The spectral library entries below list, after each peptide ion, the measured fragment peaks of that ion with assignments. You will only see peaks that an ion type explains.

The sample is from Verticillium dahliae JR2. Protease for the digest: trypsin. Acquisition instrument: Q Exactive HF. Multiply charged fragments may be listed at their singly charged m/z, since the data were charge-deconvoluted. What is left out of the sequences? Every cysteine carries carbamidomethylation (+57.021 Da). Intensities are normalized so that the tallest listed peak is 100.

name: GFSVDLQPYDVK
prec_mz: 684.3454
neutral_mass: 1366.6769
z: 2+
mzs: [101.071,120.081,129.102,130.087,136.076,147.113,159.113,169.098,177.102,187.108,201.123,205.097,215.103,228.170,229.118,235.107,242.149,246.182,261.124,274.119,284.123,292.129,302.135,357.176,361.209,373.187,376.150,415.217,454.227,456.242,475.219,488.209,506.221,524.268,601.299,603.310,619.312,621.325,731.372,732.356,749.383,862.464,960.465,977.495,1076.557,1163.590]
intensities: [3.1,35.0,7.6,4.2,4.6,9.7,23.4,1.4,61.5,12.2,6.1,32.0,2.9,1.3,6.1,3.1,5.2,22.2,1.7,39.6,1.4,28.2,20.0,4.5,11.2,11.6,27.8,3.4,5.1,1.4,14.6,4.1,1.1,5.3,1.8,3.4,1.3,100.0,9.7,24.0,9.7,20.5,2.3,56.7,12.8,23.0]
label: ["imm Q","imm F","y(1)-H2O","y(1)-NH3","imm Y","y(1)","int(SV-CO)","int(SV-H2O)","a(2)","int(SV)","int(DL-CO)","b(2)","int(VD)","y(2)-H2O","int(DL)","int(FS)","int(LQ)","y(2)","int(PY)","b(3)-H2O","int(SVD-H2O)","b(3)","int(SVD)","int(DLQ)","y(3)","b(4)-H2O","int(PYD)","int(SVDL)","int(DLQP)","int(VDLQ)","int(PYDV)","b(5)-H2O","b(5)","y(4)","b(6)-H2O","y(5)-H2O","b(6)","y(5)","y(6)-H2O","y(6)-NH3","y(6)","y(7)","y(8)-NH3","y(8)","y(9)","y(10)"]
Conf.: 99%